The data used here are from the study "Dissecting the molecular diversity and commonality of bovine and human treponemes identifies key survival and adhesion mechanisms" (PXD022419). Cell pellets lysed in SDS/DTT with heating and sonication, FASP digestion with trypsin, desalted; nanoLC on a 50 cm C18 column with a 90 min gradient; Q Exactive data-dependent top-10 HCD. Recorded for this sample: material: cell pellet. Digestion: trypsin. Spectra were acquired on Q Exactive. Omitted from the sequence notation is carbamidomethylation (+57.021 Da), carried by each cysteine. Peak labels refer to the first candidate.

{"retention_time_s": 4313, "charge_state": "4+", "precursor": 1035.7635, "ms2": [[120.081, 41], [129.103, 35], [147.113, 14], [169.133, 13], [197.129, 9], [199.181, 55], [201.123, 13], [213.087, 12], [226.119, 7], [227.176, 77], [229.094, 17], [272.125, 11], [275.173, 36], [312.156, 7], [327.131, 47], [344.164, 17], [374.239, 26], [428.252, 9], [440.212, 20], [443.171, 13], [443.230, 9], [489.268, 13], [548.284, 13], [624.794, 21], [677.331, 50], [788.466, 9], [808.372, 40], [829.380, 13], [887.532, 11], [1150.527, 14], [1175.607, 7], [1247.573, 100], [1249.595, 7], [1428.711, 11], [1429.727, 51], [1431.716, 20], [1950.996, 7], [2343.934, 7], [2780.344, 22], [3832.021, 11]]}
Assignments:
147.11  y1 +K
275.17  y3 +GA
374.24  y4 +V
489.27  y5 +D
677.33  y7 +GM
808.37  y8 +M
1150.53  y11 +DNL
1247.57  y12 +P
227.18  b2 +II
788.47  b7
887.53  b8 +V
2780.34  b26
129.10  y1-18
201.12  y2-17
199.18  a2
169.13  int(PV-28)
197.13  int(PV)
213.09  int(PD)
272.13  int(VDG)
312.16  int(PVD)
327.13  int(PDN)
344.16  int(PVM[+15.9949])
440.21  int(IPDN)
443.23  int(PVM[+15.9949]V)
548.28  int(PVDHV)
120.08  imm(F)
ID: IILPVDHVCAETFAADAKPVM[+15.9949]VDGVDIPDNLMGMDVGAK, probability 90%
Modifications: oxidation on M21
Theoretical neutral mass: 4139.0087 Da
Bond coverage: 12 of 38
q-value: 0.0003
Protein match: Phosphoglycerate kinase (pgk, A0A0B7GTT2)
Observed mass: 4139.025 Da
Order not shown by the fragments: L3-H7, C9-D26, D29-L31, G33-M34, G37-A38